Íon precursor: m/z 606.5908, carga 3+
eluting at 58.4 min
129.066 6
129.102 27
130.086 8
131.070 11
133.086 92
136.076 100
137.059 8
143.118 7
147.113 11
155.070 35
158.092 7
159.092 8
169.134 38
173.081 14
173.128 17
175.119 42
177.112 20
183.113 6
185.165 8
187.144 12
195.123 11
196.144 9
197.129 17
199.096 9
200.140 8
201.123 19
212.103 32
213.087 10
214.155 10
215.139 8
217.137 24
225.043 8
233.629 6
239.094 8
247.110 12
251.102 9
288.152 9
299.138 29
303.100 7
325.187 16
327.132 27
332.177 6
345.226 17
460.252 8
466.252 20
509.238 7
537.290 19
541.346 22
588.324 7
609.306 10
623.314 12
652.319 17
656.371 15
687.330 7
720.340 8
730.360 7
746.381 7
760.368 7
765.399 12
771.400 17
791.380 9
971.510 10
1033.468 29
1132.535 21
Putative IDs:
  [Gln->pyro-Glu]-QTQGYC[Carbamidomethyl]AEHPEGGIC[Carbamidomethyl]K | 60%
Neutral mass: 1816.751 Da
Peak labels: 147.11 y_1 +K; 760.37 y_7; 213.09 b_2 +[Gln->pyro-Glu]-QT; 129.10 y_1-H2O; 130.09 y_1-NH3; 136.08 imm. Y
Looks chimeric with: IMDPNIVGSEHYDVAR (3+), giving 175.12 y_1; 345.23 y_3; 460.25 y_4; 623.31 y_5; 1033.47 y_9; 1132.54 y_10

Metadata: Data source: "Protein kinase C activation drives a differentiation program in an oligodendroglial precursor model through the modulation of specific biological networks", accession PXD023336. The origin of the sample is Homo sapiens. Conditions of this sample: strain: MO3.13 oligodendroglial cell line; material: cells; treatment: untreated control; medium: DMEM high glucose with 10% FBS. Enzyme: trypsin. MS2 spectra: HCD, acquired on Q Exactive.